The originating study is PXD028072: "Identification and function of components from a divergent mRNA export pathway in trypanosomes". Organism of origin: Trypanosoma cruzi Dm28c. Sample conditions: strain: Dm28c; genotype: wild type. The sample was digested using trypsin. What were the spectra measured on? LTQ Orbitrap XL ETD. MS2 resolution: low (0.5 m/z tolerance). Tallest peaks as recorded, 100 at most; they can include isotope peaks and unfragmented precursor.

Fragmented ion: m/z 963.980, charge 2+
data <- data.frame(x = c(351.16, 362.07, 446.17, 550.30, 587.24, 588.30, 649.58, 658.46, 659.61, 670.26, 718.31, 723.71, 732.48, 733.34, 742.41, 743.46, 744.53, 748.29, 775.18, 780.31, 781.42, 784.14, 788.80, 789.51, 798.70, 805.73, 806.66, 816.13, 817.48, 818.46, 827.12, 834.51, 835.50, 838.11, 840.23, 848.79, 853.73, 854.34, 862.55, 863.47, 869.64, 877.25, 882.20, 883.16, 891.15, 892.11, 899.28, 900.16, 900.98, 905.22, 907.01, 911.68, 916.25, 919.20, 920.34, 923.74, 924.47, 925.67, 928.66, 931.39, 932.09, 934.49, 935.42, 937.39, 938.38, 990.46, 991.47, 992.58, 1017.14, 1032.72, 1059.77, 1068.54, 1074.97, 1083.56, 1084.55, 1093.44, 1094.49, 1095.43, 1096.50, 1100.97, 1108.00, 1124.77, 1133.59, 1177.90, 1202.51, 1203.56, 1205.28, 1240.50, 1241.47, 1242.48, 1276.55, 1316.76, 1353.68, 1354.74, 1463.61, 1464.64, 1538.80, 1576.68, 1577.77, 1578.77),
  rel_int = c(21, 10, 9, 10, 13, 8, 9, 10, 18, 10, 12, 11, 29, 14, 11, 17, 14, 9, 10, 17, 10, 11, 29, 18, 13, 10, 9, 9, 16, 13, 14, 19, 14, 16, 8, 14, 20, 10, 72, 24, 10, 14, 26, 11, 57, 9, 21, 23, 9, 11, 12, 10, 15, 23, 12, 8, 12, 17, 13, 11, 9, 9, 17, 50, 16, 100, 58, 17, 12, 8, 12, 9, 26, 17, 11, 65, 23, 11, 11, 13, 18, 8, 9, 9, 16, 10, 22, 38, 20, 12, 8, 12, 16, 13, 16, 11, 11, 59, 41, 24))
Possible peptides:
#1 AGPYGQIFRPDNFIFGQ | 99%
Modifications: none | Elemental formula: C91H127N23O24 | Bond coverage: 13 of 16 | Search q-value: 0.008 | Stretches of unproven order: G2-Y4, G16-Q17
Fragment annotation: 990.46 is b9; 862.55 is b15^2+; 1093.44 is y9; 1576.68 is b14; 991.47 is b9 M+1; 891.15 is b16^2+ or y15-18^2+; 937.39 is y8; 1577.77 is b14 M+1; 1240.50 is y10; 1094.49 is y9 M+1; 351.16 is y3; 1241.47 is y10 M+1; 834.51 is b8; 1353.68 is y11; 1463.61 is b13; 938.38 is y8 M+1; 1202.51 is b11; 1354.74 is y11 M+1; 928.66 is y16^2+; 1316.76 is b12; 1538.80 is y13; 1464.64 is b13 M+1; 670.26 is b7-17; 1203.56 is b11 M+1; 446.17 is b5; 840.23 is y7